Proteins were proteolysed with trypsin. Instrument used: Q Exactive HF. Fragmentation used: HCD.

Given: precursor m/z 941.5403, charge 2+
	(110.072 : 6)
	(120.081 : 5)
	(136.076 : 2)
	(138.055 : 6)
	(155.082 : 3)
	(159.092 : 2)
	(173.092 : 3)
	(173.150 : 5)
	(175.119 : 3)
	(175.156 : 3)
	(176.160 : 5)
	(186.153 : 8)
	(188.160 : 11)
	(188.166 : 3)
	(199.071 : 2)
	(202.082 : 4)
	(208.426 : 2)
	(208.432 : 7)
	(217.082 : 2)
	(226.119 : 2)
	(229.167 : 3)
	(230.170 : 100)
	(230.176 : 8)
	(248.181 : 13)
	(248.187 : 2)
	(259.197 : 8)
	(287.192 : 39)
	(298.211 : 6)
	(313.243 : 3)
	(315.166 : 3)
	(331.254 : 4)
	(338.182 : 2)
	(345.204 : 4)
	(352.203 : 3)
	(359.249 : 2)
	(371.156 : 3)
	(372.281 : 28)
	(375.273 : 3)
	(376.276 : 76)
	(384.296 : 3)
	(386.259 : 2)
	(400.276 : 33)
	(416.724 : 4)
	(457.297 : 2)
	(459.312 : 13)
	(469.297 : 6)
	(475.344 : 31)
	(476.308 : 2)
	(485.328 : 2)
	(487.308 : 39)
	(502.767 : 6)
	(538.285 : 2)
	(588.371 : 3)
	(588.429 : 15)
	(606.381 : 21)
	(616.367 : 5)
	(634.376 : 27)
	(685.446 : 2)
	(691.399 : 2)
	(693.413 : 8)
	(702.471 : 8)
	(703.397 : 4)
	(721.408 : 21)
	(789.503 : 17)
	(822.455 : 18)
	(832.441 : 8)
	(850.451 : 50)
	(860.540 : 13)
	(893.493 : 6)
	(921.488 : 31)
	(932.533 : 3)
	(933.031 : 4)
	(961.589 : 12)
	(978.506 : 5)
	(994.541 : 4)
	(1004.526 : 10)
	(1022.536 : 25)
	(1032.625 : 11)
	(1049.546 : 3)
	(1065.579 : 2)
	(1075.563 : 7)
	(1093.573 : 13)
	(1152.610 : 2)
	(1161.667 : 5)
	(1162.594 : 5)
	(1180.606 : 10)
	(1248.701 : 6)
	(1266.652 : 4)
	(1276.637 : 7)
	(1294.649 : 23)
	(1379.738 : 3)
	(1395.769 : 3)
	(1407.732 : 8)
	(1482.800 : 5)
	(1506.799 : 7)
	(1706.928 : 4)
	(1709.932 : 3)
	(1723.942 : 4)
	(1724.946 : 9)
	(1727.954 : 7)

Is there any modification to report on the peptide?
Yes. The peptide carries the following: a TMT 6/10/11-plex tag on the N-terminus and a TMT 6/10/11-plex tag on K14.

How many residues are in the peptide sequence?
The peptide is 14 residues long.

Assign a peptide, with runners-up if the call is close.
(+229.16)-GLSFSEATASNLVK(+229.16) (99%)

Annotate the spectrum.
376.28 [y1], 475.34 [y2], 588.43 [y3], 702.47 [y4], 789.50 [y5], 860.54 [y6], 961.59 [y7], 1032.63 [y8], 1161.67 [y9], 1248.70 [y10], 1395.77 [y11], 1482.80 [y12], 287.19 [b1], 400.28 [b2], 487.31 [b3], 634.38 [b4], 721.41 [b5], 850.45 [b6], 921.49 [b7], 1022.54 [b8], 1093.57 [b9], 1180.61 [b10], 1294.65 [b11], 1407.73 [b12], 1506.80 [b13], 359.25 [y1-NH3], 685.45 [y4-NH3], 469.30 [b3-H2O], 616.37 [b4-H2O], 703.40 [b5-H2O], 832.44 [b6-H2O], 1004.53 [b8-H2O], 1075.56 [b9-H2O], 1162.59 [b10-H2O], 1276.64 [b11-H2O], 259.20 [a1], 372.28 [a2], 459.31 [a3], 606.38 [a4], 693.41 [a5], 822.46 [a6], 893.49 [a7], 994.54 [a8], 1065.58 [a9], 1152.61 [a10], 1266.65 [a11], 1379.74 [a12], 932.53 [precursor-H2O^2+], 933.03 [precursor-NH3^2+], 155.08 [AT-H2O internal], 173.09 [AT internal], 199.07 [SE-H2O internal], 202.08 [SN internal], 217.08 [SE internal], 315.17 [SNL internal], 120.08 [imm. F], 230.17 [whole tag]